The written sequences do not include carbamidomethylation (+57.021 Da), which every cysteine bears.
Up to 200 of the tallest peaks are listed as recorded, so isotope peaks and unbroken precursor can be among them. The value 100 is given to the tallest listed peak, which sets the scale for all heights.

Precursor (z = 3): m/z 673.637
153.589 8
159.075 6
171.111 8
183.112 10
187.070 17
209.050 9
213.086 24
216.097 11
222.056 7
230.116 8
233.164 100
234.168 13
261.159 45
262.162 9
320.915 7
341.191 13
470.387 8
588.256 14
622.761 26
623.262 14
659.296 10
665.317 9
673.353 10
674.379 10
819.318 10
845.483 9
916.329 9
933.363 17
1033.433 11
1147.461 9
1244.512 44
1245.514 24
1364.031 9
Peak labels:
internal AS 159.08
internal IG 171.11
internal GE 187.07
internal PD 213.09
internal TN 216.10
a2 233.16
a2 iso1 234.17
b2 261.16
b2 iso1 262.16
y3 341.19
y5 588.26
y11²⁺ 622.76
y11²⁺ iso1 623.26
y6 659.30
y7 819.32
y8-NH3 916.33
y8 933.36
y10 1147.46
y11 1244.51
y11 iso1 1245.51
Possible peptides: {"LFIGETNPDVNCASCHGK": 0.90}
Elemental formula: C84H131N25O29S2 | Calculated mass: 2017.8986 Da | Species: Nitrospira moscoviensis | Observed mass: 2017.889 Da | Order taken from the database: L1-F2, I3-N7, D9-V10, S14-C15, H16-K18

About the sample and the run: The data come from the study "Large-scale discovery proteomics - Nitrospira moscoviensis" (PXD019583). The sample originates from Nitrospira moscoviensis. The sample: run type: fraction series; strain: M-1; genome: NZ_CP011801.1; material: cells; medium: NOB mineral salts medium with nitrite; setting: membrane bioreactor, steady state; extract: soluble protein fraction, high pH reversed-phase fractionated; fraction: high pH fraction 5. Protease used: trypsin. Instrument for these spectra: Q Exactive.